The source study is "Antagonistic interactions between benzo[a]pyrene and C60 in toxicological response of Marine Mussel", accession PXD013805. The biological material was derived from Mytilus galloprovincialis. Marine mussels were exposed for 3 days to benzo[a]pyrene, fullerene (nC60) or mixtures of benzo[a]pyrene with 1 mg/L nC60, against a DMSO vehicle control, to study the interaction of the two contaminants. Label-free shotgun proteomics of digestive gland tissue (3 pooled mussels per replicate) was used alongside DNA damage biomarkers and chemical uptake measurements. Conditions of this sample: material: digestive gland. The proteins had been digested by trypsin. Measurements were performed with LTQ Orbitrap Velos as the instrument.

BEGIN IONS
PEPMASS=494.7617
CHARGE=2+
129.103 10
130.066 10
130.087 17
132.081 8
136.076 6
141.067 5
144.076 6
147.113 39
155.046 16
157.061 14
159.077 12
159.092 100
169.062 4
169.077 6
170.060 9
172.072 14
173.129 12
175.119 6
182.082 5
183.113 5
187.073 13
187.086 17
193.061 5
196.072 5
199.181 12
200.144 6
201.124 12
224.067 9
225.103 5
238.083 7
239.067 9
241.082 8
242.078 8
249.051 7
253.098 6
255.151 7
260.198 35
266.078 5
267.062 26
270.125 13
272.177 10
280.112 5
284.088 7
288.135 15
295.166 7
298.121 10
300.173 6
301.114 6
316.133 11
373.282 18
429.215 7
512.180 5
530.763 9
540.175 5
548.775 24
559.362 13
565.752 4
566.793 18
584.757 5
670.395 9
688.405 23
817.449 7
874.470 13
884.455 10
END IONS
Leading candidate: NGEEWLIK
Probability: 99%
Modifications: none
Bonds covered: 7 of 7
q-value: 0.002
Identified fragments: y1-H2O = 129.10, y1-NH3 = 130.09, a2 = 144.08, y1 = 147.11, b2-NH3 = 155.05, int. GE-CO = 159.08, imm. W = 159.09, int. GE-H2O = 169.06, b2 = 172.07, int. GE = 187.07, y2 = 260.20, int. WL-CO = 272.18, b3-NH3 = 284.09, int. EW-CO = 288.14, int. EW-H2O = 298.12, int. WL = 300.17, b3 = 301.11, int. EW = 316.13, y3 = 373.28, int. EWL = 429.22, y4 = 559.36, y5-H2O = 670.40, y5 = 688.41, y6 = 817.45, y7 = 874.47